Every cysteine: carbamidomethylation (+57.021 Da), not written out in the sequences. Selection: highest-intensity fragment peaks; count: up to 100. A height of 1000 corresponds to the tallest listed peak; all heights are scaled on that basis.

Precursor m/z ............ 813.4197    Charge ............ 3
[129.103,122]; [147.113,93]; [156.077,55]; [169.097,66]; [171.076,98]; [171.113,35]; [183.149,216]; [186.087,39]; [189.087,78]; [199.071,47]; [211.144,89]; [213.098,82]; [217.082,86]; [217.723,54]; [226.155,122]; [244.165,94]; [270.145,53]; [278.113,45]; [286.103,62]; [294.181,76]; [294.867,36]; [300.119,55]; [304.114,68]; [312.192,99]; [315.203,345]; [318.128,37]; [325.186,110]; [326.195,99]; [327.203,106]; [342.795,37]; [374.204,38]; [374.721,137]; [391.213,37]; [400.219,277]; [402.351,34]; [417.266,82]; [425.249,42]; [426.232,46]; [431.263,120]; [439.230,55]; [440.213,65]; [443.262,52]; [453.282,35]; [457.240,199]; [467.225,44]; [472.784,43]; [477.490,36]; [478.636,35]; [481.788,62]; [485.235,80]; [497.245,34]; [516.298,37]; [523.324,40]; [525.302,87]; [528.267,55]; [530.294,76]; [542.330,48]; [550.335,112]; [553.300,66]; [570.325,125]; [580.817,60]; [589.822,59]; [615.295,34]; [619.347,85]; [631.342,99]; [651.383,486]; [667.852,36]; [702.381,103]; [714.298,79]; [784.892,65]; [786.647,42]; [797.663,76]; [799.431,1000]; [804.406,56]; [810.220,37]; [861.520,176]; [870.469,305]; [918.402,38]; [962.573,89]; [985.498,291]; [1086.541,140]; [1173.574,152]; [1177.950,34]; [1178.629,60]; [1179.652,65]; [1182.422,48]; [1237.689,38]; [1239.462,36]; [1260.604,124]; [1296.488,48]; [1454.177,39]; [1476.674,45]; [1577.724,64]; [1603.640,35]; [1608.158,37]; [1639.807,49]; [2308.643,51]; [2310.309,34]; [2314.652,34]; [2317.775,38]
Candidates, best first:
1. TPKPVQPITSESSTDAPATSQPAK, probability 0.98
Monoisotopic mass: 2437.2336 Da
Precursor error: +1.5 ppm
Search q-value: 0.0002
Residues the ladder does not order: T1-K3, P4-V5, P22-A23
Annotated peaks: y1 (147.113); y3 (315.203); y4 (443.262); y5 (530.294); y6 (631.342); y7 (702.381); y8 (799.431); y8 2+ (400.219); y9 (870.469); y10 (985.498); y11 (1086.541); y12 (1173.574); y13 (1260.604); y15 (1476.674); y16 (1577.724); b3 (327.203); b5 (523.324); b6 (651.383); b6 2+ (326.195); b7 2+ (374.721); b8 (861.520); b8 2+ (431.263); b9 (962.573); b9 2+ (481.788); b10 2+ (525.302); b11 2+ (589.822); b15 2+ (784.892); b16 (1639.807); y1-H2O (129.103); y4-H2O (425.249); y4-NH3 (426.232); y8-H2O 2+ (391.213); b9-H2O 2+ (472.784); b10-H2O 2+ (516.298); b11-H2O 2+ (580.817); b13-H2O 2+ (667.852); a2 (171.113); AP internal (169.097); TS-H2O internal (171.076); PI-CO internal (183.149); TS internal (189.087); SE-H2O internal (199.071); PI internal (211.144); SE internal (217.082); PK internal (226.155); PAT internal (270.145); SES-H2O internal (286.103); PIT-H2O internal (294.181); TSE-H2O internal (300.119); SES internal (304.114); PIT internal (312.192); TSE internal (318.128); PVQ internal (325.186); KPVQ internal (453.282); PATSQ internal (485.235); PITSE internal (528.267); PKPVQ internal (550.335); PITSES internal (615.295)

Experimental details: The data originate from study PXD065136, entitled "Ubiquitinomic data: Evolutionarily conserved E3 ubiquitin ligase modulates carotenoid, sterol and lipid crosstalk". Sample from Phaffia rhodozyma. Enzymatic digestion was performed using trypsin. Instrument used: Q Exactive HF-X. Fragmentation used: HCD.